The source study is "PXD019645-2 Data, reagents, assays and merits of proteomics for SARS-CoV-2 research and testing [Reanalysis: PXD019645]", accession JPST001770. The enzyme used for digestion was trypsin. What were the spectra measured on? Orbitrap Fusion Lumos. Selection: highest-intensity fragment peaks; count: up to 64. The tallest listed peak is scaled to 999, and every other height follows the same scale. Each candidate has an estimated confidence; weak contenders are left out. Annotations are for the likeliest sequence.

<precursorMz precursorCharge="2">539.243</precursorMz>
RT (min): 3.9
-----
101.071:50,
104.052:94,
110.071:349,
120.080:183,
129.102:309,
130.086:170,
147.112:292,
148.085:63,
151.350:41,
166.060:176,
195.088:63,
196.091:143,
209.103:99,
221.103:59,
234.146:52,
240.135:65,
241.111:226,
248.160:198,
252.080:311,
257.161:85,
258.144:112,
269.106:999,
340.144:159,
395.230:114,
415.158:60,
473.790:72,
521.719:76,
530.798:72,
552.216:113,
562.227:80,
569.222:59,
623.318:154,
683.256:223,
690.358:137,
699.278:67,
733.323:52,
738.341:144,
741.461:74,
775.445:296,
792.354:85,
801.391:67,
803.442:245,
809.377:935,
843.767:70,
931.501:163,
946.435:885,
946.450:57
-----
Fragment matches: 147.11 [y1 +K], 248.16 [y2 +T], 395.23 [y3 +F], 623.32 [y5 +NN], 738.34 [y6 +D], 809.38 [y7 +A], 946.44 [y8 +H], 269.11 [b2 +MH], 340.14 [b3 +A], 683.26 [b6 +DNN], 129.10 [y1-18], 130.09 [y1-17], 792.35 [y7-17], 241.11 [a2], 209.10 [internal HA], 415.16 [internal ADNN], 104.05 [immonium M], 110.07 [immonium H], 120.08 [immonium F]
Matches:
* MHADNNFTK (high)
Formula: C45H68N14O15S | Calculated monoisotopic mass: 1076.4709 Da | Bonds covered: 7 of 8 | Order taken from the database: none